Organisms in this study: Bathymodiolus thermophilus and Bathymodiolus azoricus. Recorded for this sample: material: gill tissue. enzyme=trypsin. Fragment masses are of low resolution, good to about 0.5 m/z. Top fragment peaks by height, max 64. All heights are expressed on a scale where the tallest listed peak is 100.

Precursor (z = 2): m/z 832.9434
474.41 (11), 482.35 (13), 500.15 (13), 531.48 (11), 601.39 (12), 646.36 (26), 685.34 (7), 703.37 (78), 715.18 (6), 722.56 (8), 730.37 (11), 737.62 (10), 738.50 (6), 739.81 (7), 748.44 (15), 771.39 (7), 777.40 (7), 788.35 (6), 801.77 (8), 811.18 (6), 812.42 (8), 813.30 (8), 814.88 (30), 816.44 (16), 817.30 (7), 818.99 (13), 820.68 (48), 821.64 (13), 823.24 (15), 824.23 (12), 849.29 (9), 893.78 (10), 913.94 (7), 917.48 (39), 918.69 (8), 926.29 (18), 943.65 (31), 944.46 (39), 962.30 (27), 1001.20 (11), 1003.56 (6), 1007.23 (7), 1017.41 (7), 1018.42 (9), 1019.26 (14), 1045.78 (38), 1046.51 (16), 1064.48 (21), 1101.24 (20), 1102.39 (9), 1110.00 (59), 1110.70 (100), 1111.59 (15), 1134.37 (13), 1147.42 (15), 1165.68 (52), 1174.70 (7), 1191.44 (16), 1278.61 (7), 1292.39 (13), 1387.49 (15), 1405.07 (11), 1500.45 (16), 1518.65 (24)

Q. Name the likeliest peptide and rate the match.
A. ADEAITFTLGDGTILK (99%)

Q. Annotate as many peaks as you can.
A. 474.41 [y4]; 531.48 [y5]; 646.36 [y6]; 703.37 [y7]; 816.44 [y8]; 917.48 [y9]; 1064.48 [y10]; 1165.68 [y11]; 1278.61 [y12]; 739.81 [y14 2+]; 500.15 [b5]; 601.39 [b6]; 748.44 [b7]; 849.29 [b8]; 962.30 [b9]; 1134.37 [b11]; 1191.44 [b12]; 1292.39 [b13]; 1518.65 [b15]; 685.34 [y7-H2O]; 1046.51 [y10-H2O]; 788.35 [y15-H2O 2+]; 482.35 [b5-H2O]; 730.37 [b7-H2O]; 944.46 [b9-H2O]; 1387.49 [b14-H2O]; 817.30 [y8 iso1]

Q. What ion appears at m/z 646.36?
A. Ion: y6. m/z: 646.36. Corresponds to the last 6 residues (DGTILK), charge 1+.

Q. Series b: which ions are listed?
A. b5, b6, b7, b8, b9, b11, b12, b13 and b15.